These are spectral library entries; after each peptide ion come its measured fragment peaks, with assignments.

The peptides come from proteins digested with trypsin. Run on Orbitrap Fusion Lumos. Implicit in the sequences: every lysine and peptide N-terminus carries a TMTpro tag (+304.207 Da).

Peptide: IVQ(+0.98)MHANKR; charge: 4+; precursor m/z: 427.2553
110.071 26 immonium H
175.119 7 y1
195.655 10
226.825 18
230.170 8
305.214 27 intact tag
310.524 27 y5(3+)
322.240 6
361.236 7 y3(2+)
390.303 30 a1
395.270 21
396.754 42 y4(2+)
418.298 100 b1
436.255 8
437.258 11
451.320 18
465.283 44 y5(2+)
517.366 43 b2
522.356 17
530.803 30 y6(2+)
586.318 7
586.820 9
595.324 34 y7(2+)
637.382 11
644.859 24 y8(2+)
646.408 47 b3
652.329 20
653.332 44
754.378 12
773.438 9
774.441 11
777.448 14 b4
782.374 22
904.482 8
905.478 8
906.478 8
1033.520 8
1034.523 9
1035.519 9
1131.588 6
ID confidence: 0.99